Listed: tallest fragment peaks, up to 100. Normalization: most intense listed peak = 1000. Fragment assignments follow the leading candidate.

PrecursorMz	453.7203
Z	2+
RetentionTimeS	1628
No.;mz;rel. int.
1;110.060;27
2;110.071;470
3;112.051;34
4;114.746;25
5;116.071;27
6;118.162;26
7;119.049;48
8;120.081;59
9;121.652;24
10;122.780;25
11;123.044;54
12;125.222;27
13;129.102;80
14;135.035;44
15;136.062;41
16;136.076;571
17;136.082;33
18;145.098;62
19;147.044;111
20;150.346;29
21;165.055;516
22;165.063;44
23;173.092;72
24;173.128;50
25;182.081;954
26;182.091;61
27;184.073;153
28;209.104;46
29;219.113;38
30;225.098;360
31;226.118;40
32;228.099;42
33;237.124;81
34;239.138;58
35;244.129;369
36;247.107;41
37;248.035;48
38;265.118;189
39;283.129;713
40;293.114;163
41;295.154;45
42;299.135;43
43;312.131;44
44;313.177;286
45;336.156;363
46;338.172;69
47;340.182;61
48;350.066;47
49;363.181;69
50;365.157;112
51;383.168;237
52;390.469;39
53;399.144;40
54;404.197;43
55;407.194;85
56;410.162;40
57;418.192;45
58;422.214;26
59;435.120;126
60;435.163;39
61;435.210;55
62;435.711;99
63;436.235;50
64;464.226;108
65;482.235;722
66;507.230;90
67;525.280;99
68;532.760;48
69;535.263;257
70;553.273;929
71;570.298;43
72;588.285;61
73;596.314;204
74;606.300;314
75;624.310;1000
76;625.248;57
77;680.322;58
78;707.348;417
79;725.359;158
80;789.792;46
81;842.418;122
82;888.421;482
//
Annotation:
- 182.081: y1 +Y
- 283.129: y2 +T
- 225.098: b2 +HS
- 312.131: b3 +S
- 383.168: b4 +A
- 482.235: b5 +V
- 553.273: b6 +A
- 624.310: b7 +A
- 725.359: b8 +T
- 363.181: b8(2+)
- 265.118: y2-18
- 336.156: y3-18
- 407.194: y4-18
- 365.157: b4-18
- 464.226: b5-18
- 535.263: b6-18
- 606.300: b7-18
- 707.348: b8-18
- 525.280: a6
- 596.314: a7
- 145.098: AT-28 internal
- 173.092: AT internal
- 226.118: AAT-18 internal
- 244.129: AAT internal
- 110.071: imm(H)
- 136.076: imm(Y)
Possible identities:
* HSSAVAATY [confident, 99%]
Modified residues: none; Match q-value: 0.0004; Protein match: NADH dehydrogenase [ubiquinone] iron-sulfur protein 8, mitochondrial (NDUFS8, O00217); Residues: 28-36; Species: Homo sapiens

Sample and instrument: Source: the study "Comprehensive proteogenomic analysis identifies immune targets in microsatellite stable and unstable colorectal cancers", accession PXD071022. The specimen is from Homo sapiens. No protease digestion was performed before the peptides were measured. The instrument used was Orbitrap Ascend.